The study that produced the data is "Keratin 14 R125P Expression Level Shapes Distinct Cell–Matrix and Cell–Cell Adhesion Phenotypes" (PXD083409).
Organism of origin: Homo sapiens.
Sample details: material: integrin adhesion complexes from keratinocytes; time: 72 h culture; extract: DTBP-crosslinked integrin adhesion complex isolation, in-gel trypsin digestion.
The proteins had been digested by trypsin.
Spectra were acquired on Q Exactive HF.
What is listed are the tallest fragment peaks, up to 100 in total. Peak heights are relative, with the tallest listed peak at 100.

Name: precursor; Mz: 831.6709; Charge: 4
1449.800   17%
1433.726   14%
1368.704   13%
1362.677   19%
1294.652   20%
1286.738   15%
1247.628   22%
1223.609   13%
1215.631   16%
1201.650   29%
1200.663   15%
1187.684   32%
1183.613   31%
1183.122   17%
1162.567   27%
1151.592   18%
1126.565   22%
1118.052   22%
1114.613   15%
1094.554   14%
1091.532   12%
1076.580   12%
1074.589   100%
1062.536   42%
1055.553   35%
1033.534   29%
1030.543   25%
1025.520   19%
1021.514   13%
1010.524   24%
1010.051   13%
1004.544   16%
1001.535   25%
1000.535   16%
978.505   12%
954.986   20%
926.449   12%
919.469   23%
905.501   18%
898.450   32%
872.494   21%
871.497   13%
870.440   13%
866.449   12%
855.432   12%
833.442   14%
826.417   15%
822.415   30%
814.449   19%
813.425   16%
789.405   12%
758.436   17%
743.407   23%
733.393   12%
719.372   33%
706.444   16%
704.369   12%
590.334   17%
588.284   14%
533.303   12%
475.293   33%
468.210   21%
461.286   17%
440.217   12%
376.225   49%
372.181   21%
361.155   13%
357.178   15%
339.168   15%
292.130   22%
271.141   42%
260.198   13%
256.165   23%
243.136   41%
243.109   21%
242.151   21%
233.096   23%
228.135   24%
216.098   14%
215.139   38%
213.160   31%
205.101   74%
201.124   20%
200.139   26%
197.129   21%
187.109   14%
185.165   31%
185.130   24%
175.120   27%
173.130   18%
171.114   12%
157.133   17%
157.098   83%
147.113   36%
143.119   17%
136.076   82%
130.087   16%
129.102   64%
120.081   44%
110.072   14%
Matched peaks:
  205.101 a2
  1062.536 y19(2+)
  719.372 y6
  898.450 y16(2+)
  1033.534 y9
  175.120 y1
  1162.567 y10
  1030.543 y19-CH4SO(2+)
  1010.524 y18-NH3(2+)
  233.096 b2
  1118.052 y20-NH3(2+)
  1247.628 y22(2+)
  1126.565 y20(2+)
  1294.652 b23-NH3(2+)
  954.986 y17(2+)
  814.449 y7-H2O
  1362.677 y12
  590.334 y5
  1183.122 y21(2+)
  461.286 y4
  1215.631 y22-CH4SO(2+)
  357.178 internal-NLE
  339.168 internal-NLE-H2O
  588.284 b5
  1433.726 y13
  1368.704 y24(2+)
  361.155 b3
  866.449 y16-CH4SO(2+)
Top hit: TMQNLEIELQSQLSM[Oxidation]KASLENSLEETKGR - 0.99
Modifications: oxidation on M15
Formula: C137H235N39O52S2
Theoretical neutral mass: 3322.6385 Da
Intensity explained: 27%
Backbone bonds with an ion: 17 of 28
From protein: Keratin, type I cytoskeletal 14 (KRT14, P02533)
Measured neutral mass: 3322.654 Da